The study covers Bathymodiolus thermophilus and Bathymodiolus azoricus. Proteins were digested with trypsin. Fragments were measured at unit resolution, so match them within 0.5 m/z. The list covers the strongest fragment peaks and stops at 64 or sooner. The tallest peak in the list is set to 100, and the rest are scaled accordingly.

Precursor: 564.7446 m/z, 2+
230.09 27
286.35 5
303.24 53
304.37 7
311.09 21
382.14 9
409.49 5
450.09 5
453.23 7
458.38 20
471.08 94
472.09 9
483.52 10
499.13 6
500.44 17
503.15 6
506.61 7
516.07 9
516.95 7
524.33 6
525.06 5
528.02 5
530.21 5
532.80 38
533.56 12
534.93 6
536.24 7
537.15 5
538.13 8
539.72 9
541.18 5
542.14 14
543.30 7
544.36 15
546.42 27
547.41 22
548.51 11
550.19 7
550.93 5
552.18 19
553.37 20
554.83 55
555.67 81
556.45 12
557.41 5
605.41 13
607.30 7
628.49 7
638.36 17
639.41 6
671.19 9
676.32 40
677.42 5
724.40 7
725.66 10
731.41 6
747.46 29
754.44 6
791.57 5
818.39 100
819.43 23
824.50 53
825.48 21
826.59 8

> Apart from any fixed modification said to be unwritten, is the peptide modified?
Yes, record oxidation on M2 and oxidation on M6.

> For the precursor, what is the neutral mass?
1127.475 Da, i.e. (m/z − 1.00728) × 2.

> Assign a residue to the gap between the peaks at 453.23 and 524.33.
Gap of 71.10 observed, consistent with residue mass 71.04 for alanine (A).

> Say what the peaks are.
458.38 → y4
605.41 → y5 +M[Oxidation]
303.24 → y5^2
676.32 → y6 +A
747.46 → y7 +A
818.39 → y8 +A
483.52 → y9^2 +M[Oxidation]
311.09 → b2 +YM[Oxidation]
382.14 → b3 +A
453.23 → b4 +A
524.33 → b5 +A
286.35 → y2-18
555.67 → prec-18^2
677.42 → y6 iso1
819.43 → y8 iso1

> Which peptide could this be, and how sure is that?
YM[Oxidation]AAAM[Oxidation]GPER [99%]

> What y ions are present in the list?
y4, y5, y6, y7, y8 and y9.

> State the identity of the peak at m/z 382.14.
Peak at m/z 382.14, assigned b3: the first 3 residues (YMA), charge 1+.